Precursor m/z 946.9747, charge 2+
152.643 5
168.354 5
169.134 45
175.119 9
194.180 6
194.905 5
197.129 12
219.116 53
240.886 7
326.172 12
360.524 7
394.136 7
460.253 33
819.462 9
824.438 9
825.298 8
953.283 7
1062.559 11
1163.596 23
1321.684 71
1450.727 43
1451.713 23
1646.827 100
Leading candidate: M(ox)VPVEGTTDQFLVGVER (prob. 0.95)
Chemical formula: C82H133N21O28S | Calculated mass: 1891.9350 Da | Matched intensity: 83% | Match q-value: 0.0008 | From protein: Regucalcin (LOC113500261, A0A7E5W7X7) | Location: 81-97 | Protein's organism: Trichoplusia ni | Cleavage: one end was not made by the enzyme | Order not shown by the fragments: M1-V2, P3-V4, G6-T7, D9-Q10, F11-V13, G14-E16
Interpreted peaks: internal VP-CO 169.134 | y(1) 175.119 | internal VP 197.129 | a(2) 219.116 | internal PVE 326.172 | y(4) 460.253 | y(7) 819.462 | y(9) 1062.559 | y(10) 1163.596 | y(12) 1321.684 | y(13) 1450.727 | y(15) 1646.827

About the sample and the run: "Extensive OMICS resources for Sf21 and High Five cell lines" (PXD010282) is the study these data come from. Organisms in this study: Spodoptera frugiperda and Trichoplusia ni. Recorded for this sample: strain: High Five; material: cells; extract: tryptic peptides, high pH reversed-phase prefractionated; method: MaxQuant Andromeda peak list, HCD FTMS. Protease used: trypsin. Processing: isotope clusters collapsed and converted to charge 1; other peaks left as measured.